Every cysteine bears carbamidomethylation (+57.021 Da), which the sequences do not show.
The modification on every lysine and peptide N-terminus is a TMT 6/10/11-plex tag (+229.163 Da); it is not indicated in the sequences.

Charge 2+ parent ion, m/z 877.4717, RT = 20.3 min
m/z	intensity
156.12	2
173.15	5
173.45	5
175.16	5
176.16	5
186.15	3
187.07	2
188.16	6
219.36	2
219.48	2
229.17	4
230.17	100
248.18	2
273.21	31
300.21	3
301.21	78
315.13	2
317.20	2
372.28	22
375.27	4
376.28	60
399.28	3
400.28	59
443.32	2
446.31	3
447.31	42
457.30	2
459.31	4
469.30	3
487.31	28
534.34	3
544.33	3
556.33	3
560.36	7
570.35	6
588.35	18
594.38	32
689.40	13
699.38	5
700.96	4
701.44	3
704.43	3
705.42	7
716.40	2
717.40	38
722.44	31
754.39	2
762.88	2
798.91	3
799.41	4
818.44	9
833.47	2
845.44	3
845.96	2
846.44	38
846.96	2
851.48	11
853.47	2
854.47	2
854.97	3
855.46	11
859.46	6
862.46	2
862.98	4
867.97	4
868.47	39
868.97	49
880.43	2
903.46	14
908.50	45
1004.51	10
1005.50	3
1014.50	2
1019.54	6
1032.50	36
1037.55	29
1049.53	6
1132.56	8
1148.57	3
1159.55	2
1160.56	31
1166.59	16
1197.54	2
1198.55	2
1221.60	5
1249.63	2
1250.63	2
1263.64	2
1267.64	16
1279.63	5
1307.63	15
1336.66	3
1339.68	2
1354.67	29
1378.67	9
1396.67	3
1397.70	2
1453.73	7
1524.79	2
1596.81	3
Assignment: AVSTEEGEQFAK, confident, 99%
Modifications: only the fixed ones; Theoretical neutral mass: 1752.9300 Da; Precursor error: -0.6 ppm; Bonds covered: 11 of 11; From protein: Ras-related protein RABB1c (RABB1C, P92963); Location: 128-139; Organism: Arabidopsis thaliana; Order taken from the database: none
Annotation:
y1 376.28
y2 447.31
y3 594.38
y4 722.44
y5 851.48
y6 908.50
y7 1037.55
y8 1166.59
y9 1267.64
y10 1354.67
y11 1453.73
b1 301.21
b2 400.28
b3 487.31
b4 588.35
b5 717.40
b6 846.44
b7 903.46
b8 1032.50
b9 1160.56
b10 1307.63
b11 1378.67
y4-18 704.43
y4-17 705.42
y5-18 833.47
y7-18 1019.54
y9-18 1249.63
y10-18 1336.66
b3-18 469.30
b4-18 570.35
b5-18 699.38
b8-18 1014.50
a1 273.21
a2 372.28
a3 459.31
a4 560.36
a5 689.40
a6 818.44
a8 1004.51
a9 1132.56
precursor-18^2 868.47
int EG 187.07
int GEQ 315.13
cleaved tag 230.17
precursor-18^2 isotope 868.97
y9-18 isotope 1250.63

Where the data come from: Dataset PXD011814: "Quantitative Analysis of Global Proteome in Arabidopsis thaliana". Sample from Arabidopsis thaliana. Conditions of this sample: material: seedling. Protease: trypsin. Instrument: Q Exactive; fragmentation: HCD.